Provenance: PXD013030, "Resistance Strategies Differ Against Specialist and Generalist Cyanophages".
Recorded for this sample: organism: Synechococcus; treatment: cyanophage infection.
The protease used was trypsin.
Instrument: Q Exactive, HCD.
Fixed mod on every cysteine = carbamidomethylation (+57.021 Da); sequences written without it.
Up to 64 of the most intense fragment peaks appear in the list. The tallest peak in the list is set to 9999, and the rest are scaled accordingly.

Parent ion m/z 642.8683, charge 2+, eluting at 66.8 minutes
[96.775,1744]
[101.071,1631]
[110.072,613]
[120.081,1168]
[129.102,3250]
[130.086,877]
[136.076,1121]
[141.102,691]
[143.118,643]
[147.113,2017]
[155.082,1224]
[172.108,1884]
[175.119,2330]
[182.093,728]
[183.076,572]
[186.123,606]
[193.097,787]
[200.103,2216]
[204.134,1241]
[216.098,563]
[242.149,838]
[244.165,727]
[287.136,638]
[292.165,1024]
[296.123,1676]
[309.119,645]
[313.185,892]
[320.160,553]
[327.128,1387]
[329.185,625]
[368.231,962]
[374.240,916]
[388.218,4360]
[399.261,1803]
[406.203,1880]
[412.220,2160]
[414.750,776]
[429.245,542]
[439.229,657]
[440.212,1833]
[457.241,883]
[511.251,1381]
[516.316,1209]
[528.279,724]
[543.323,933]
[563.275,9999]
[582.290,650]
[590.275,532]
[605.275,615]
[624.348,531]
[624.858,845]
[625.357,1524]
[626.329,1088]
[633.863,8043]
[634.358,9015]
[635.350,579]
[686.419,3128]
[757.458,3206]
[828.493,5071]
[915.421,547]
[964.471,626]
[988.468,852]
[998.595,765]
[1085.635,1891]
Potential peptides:
- QASGIAAGLKPSGK (high)
Modified residues: none
Calculated mass: 1283.7197 Da
Precursor error: +1.8 ppm
Intensity explained: 61%
Neutral mass: 1283.722 Da
Termini: one end was not made by the enzyme
Order taken from the database: Q1-A2, G4-I5, G8-L9, P11-S12
Annotation: 101.071 = a1 | 129.102 = y1-H2O | 130.086 = y1-NH3 | 147.113 = y1 | 172.108 = a2 | 182.093 = b2-H2O | 183.076 = b2-NH3 | 186.123 = y2-H2O | 200.103 = b2 | 204.134 = y2 | 216.098 = internal ASG | 242.149 = internal GIA | 287.136 = b3 | 313.185 = internal KPS | 327.128 = b4-NH3 | 388.218 = y4 | 414.750 = y9²⁺ | 429.245 = a5 | 439.229 = b5-H2O | 440.212 = b5-NH3 | 457.241 = b5 | 511.251 = b6-NH3 | 516.316 = y5 | 528.279 = b6 | 543.323 = y12²⁺ | 582.290 = b7-NH3 | 633.863 = prec-H2O²⁺ | 634.358 = prec-NH3²⁺ | 686.419 = y7 | 757.458 = y8 | 828.493 = y9 | 998.595 = y11 | 1085.635 = y12